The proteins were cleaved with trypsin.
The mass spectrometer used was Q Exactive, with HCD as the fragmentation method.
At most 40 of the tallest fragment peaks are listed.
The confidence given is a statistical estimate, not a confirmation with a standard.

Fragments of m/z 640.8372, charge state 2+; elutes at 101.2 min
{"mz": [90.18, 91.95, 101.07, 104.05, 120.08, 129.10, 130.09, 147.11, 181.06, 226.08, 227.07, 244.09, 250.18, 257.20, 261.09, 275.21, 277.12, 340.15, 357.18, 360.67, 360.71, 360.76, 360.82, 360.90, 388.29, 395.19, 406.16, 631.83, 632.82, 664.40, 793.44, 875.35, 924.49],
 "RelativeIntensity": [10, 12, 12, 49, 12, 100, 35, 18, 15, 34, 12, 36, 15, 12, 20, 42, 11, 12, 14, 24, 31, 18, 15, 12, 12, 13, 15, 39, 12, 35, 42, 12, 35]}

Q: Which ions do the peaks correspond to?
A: 101.07 a1 | 104.05 imm(M) | 120.08 imm(F) | 129.10 y1-18 | 130.09 y1-17 | 147.11 y1 | 226.08 b2-18 | 227.07 b2-17 | 244.09 b2 | 257.20 y2-18 | 261.09 ME internal | 275.21 y2 | 277.12 EF internal | 340.15 b3-17 | 357.18 b3 | 388.29 y3 | 406.16 EFE internal | 631.83 prec-18^2+ | 664.40 y5 | 793.44 y6 | 875.35 b7-18 | 924.49 y7

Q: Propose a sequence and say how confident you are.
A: QDLMEFEIKK
Certainty: firm
Next best: none

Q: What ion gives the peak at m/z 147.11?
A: m/z 147.11 represents y1, namely the last residue (K), charge 1+.

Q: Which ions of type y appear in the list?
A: y1, y2, y3, y5, y6 and y7.